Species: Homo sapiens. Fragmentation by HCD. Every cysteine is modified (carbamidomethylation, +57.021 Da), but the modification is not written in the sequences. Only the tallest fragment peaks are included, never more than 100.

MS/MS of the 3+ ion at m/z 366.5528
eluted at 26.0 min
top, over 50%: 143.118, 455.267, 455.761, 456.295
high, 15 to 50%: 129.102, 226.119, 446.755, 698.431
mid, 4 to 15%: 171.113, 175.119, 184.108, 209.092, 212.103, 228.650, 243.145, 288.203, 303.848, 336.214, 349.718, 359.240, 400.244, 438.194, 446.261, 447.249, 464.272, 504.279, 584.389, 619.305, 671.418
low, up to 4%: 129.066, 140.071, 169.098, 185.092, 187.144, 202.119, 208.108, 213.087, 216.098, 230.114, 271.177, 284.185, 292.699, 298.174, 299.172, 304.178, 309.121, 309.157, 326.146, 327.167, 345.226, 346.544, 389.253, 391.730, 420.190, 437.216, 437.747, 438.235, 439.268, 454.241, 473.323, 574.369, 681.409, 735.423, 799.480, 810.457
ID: GIQTNKPALR (0.99)
Modified residues: none | Molecular formula: C47H84N16O14 | Matched intensity: 71% | From protein: Syntaxin-5 (STX5, Q13190) | Organism: Homo sapiens | Observed mass: 1096.637 Da | Stretches of unproven order: G1-I2
Annotation: 175.12 = y1 +R, 288.20 = y2 +L, 359.24 = y3 +A, 456.30 = y4 +P, 228.65 = y4^2, 584.39 = y5 +K, 292.70 = y5^2, 698.43 = y6 +N, 349.72 = y6^2, 799.48 = y7 +T, 400.24 = y7^2, 464.27 = y8^2 +Q, 171.11 = b2 +GI, 299.17 = b3 +Q, 439.27 = y4-17, 284.19 = y5-17^2, 681.41 = y6-17, 391.73 = y7-17^2, 455.27 = y8-18^2, 455.76 = y8-17^2, 143.12 = a2, 271.18 = a3, 169.10 = internal PA, 202.12 = internal QT-28, 212.10 = internal QT-18, 216.10 = internal TN, 230.11 = internal QT, 243.15 = internal NK